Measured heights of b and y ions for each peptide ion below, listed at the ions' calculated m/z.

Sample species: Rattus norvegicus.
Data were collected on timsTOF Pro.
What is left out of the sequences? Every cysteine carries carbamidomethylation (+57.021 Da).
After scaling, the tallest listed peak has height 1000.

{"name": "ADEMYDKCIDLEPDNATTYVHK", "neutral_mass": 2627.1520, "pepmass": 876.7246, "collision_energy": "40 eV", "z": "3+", "mz_values": [546.303,573.283,621.244,637.804,647.351,677.786,725.245,748.399,819.436,905.369,933.479,1009.978,1013.370,1048.506,1126.454,1145.559,1241.481,1241.531,1354.565,1483.608,1695.688], "intensity_values": [228,1000,441,338,290,621,324,393,462,386,490,476,290,338,248,303,179,138,469,179,228], "ann": ["y4","y10^2","b10^2","y11^2","y5","b11^2","b6","y6","y7","b15^2","y8","y17^2","b8","y9","b9","y10","b10","b21^2","b11","b12","b14"]}

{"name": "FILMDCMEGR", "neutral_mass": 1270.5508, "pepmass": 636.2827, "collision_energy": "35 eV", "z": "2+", "mz_values": [261.160,361.183,374.244,492.223,652.254,767.281,898.322,1011.406,1124.490], "intensity_values": [306,329,341,82,577,788,1000,529,59], "ann": ["b2","y3","b3","y4","y5","y6","y7","y8","y9"]}

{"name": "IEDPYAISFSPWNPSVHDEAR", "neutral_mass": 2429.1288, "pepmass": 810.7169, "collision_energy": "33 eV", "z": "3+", "mz_values": [243.134,358.161,455.214,618.277,627.284,654.310,689.314,697.826,802.398,813.385,814.876,871.418,889.430,906.937,988.469,1028.476,1036.499,1036.995,1094.508,1123.531,1159.030,1307.613,1394.645,1406.663], "intensity_values": [689,947,197,477,348,758,341,1000,462,576,901,697,159,477,447,689,295,523,886,280,591,470,250,182], "ann": ["b2","b3","b4","b5","y5","y11^2","b6","y12^2","b7","y7","y14^2","y15^2","b8","y16^2","y17^2","b18^2","b9","y18^2","y19^2","b10","y20^2","y11","y12","b12"]}